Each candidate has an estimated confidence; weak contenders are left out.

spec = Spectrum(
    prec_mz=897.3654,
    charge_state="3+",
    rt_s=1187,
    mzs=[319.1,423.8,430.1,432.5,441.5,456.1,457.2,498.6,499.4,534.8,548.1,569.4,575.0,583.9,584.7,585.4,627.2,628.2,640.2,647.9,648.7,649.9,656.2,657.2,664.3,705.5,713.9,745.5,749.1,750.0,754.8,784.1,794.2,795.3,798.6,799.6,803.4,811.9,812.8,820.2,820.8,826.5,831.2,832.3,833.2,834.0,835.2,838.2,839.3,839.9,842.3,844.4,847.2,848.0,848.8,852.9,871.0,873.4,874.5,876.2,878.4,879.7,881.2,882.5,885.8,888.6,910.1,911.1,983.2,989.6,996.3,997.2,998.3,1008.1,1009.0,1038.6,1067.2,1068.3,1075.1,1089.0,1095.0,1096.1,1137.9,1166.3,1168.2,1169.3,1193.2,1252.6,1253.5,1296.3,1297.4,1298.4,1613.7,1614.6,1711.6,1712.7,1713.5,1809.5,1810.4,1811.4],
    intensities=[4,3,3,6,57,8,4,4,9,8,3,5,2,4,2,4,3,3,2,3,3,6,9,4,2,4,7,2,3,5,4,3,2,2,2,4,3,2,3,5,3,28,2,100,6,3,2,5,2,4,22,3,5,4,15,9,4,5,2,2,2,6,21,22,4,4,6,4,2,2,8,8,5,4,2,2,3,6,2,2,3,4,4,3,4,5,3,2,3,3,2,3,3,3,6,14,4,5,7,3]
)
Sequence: (+229.16)-AES(+79.97)ES(+79.97)DGQAEETADPQSLHSGR - 99%
Mods: a TMT 6/10/11-plex tag on the N-terminus, phosphorylation on S3 and phosphorylation on S5
Molecular formula: C98[13C]4H163N30[15N]O50P2
Theoretical neutral mass: 2689.0745 Da
Precursor error: -0.0 ppm
Backbone bonds with an ion: 11 of 21
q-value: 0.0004
Order not fixed by the main ion series: A1-E2, S3-D6, G7-Q8, E10-T12, S17-L18, S20-R22
Assignments:
m/z 319.1: y3
m/z 456.1: y4
m/z 656.2: y6
m/z 784.1: y7
m/z 881.2: y8
m/z 441.5: y8++
m/z 996.3: y9
m/z 1067.2: y10
m/z 713.9: y13++
m/z 842.3: y16++
m/z 430.1: b2
m/z 1008.1: b6
m/z 1193.2: b8
m/z 1809.5: b14
m/z 628.2: b4-H3PO4
m/z 910.1: b6-H3PO4
m/z 1166.3: b9-H3PO4
m/z 1711.6: b14-H3PO4
m/z 657.2: y6 isotope
m/z 911.1: b6-H3PO4 isotope
m/z 1009.0: b6 isotope

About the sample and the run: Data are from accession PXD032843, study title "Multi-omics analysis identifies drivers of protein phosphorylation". Sample from Mus musculus. Enzyme used for proteolysis: trypsin. Peptides were fragmented with CID. Expect fragment mass errors of up to 0.5 m/z.